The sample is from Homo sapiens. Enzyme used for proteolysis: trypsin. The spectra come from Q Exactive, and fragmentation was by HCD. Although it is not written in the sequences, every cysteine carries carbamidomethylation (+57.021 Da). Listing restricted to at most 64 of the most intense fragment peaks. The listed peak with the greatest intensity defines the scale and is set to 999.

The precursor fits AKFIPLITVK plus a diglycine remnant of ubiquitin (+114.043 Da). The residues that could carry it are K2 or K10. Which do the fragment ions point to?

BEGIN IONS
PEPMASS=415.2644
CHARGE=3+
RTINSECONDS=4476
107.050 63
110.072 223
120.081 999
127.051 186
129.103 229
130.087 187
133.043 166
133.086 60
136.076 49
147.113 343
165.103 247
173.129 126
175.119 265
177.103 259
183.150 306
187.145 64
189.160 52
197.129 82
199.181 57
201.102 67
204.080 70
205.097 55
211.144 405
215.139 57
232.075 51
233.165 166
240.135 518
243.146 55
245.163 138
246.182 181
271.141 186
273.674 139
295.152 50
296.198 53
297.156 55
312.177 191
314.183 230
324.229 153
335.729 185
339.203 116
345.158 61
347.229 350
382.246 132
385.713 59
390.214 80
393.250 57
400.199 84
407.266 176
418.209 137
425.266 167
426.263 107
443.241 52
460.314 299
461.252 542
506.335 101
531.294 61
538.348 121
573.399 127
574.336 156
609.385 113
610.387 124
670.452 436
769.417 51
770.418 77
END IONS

K2 is the modified position, so the peptide reads AK(+114.04)FIPLITVK. y3 at 347.229, b3 at 461.252 and y6 at 670.452 can be explained by K2 but not by K10.

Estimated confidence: high, 99%
Assigned peaks: 147.113: y1, 246.182: y2, 347.229: y3, 460.314: y4, 573.399: y5, 670.452: y6, 335.729: y6++, 314.183: b2, 461.252: b3, 574.336: b4, 129.103: y1-H2O, 130.087: y1-NH3, 297.156: b2-NH3, 443.241: b3-H2O, 324.229: internal IPL, 120.081: imm. F